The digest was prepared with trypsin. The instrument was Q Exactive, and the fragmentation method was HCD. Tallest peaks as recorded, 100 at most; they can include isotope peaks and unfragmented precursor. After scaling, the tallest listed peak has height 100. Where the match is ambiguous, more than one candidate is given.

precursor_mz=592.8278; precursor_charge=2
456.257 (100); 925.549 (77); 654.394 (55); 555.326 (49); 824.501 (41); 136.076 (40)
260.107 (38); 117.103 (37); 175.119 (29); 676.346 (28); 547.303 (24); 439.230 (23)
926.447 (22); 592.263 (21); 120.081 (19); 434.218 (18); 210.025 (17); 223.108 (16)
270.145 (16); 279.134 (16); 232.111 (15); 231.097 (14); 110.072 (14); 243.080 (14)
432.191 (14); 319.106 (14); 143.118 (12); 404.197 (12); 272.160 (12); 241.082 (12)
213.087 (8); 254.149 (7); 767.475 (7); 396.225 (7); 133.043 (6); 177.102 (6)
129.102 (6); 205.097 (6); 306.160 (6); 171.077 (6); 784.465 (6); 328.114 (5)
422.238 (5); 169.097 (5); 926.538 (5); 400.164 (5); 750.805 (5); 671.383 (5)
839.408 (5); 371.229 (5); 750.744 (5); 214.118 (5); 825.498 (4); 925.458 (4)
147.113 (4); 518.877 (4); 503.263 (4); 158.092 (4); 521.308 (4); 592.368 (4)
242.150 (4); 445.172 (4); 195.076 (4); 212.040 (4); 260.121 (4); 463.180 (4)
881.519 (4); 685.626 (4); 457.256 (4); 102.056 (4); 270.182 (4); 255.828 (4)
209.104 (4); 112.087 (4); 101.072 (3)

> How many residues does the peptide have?
The peptide has 11 residues.

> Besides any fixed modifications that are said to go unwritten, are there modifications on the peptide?
Yes, the peptide bears carbamidomethylation on C2.

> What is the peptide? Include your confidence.
VC[Carbamidomethyl]TGLVVPPSR
How sure: confident, 99%

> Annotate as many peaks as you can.
456.26 = y(4), 925.55 = y(9), 654.39 = y(6), 555.33 = y(5), 824.50 = y(8), 260.11 = b(2), 175.12 = y(1), 439.23 = y(4)-NH3, 232.11 = a(2), 432.19 = internal-C[Carbamidomethyl]TGL, 319.11 = internal-C[Carbamidomethyl]TG, 272.16 = internal-TGL, 254.15 = internal-TGL-H2O, 767.48 = y(7), 133.04 = C(cam) immonium, 400.16 = b(4)-H2O, 371.23 = internal-TGLV, 825.50 = y(8) M+1, 158.09 = y(1)-NH3, 270.18 = internal-GLV, 112.09 = R-NH3 immonium

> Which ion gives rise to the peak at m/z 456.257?
That peak, m/z 456.257, is y(4): the last 4 residues (PPSR), charge 1+.